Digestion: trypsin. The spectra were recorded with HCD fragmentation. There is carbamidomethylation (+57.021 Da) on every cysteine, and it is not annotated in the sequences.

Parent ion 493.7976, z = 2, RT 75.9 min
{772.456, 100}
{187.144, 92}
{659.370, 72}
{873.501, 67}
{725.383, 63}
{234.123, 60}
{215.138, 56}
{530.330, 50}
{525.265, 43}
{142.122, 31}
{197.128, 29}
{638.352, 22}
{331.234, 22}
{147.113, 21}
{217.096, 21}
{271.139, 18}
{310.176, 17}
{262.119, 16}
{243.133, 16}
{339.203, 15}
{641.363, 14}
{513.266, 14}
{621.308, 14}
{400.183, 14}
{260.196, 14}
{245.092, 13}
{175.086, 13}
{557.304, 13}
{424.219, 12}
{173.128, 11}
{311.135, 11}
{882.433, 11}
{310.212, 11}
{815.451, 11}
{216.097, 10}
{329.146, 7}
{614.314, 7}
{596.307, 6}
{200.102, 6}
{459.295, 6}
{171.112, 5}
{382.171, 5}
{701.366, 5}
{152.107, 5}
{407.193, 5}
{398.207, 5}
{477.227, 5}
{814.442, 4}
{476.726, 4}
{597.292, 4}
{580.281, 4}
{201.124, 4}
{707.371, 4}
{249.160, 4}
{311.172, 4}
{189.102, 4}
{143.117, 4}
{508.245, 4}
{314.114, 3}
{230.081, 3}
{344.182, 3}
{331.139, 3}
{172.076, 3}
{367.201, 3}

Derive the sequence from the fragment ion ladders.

The neutral mass calculated from the precursor m/z 493.7976 and charge 2+ is 985.581 Da.

y series, C-terminal end first, starting from the mass of water plus a proton (19.018):
y1 147.113: +128.095 = K
y2 260.196: +113.083 = L/I
y3 331.234: +71.038 = A
y4 459.295: +128.061 = Q
y5 530.330: +71.035 = A
y6 659.370: +129.040 = E
y7 772.456: +113.086 = L/I
y8 873.501: +101.045 = T
Final y -> MH+: 113.09 = L/I

We match the spectrum to ITLEAQALK, calculated mass 985.581 Da. Note that the steps do not separate L from I.

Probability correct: 99%
Fragment annotation: 147.113 [y1]; 260.196 [y2]; 331.234 [y3]; 459.295 [y4]; 530.330 [y5]; 659.370 [y6]; 772.456 [y7]; 873.501 [y8]; 215.138 [b2]; 641.363 [y6-H2O]; 197.128 [b2-H2O]; 310.212 [b3-H2O]; 638.352 [b6-H2O]; 187.144 [a2]; 200.102 [int. AQ]; 243.133 [int. LE]; 271.139 [int. AQA]; 311.135 [int. EAQ-H2O]; 329.146 [int. EAQ]; 344.182 [int. TLE]; 400.183 [int. EAQA]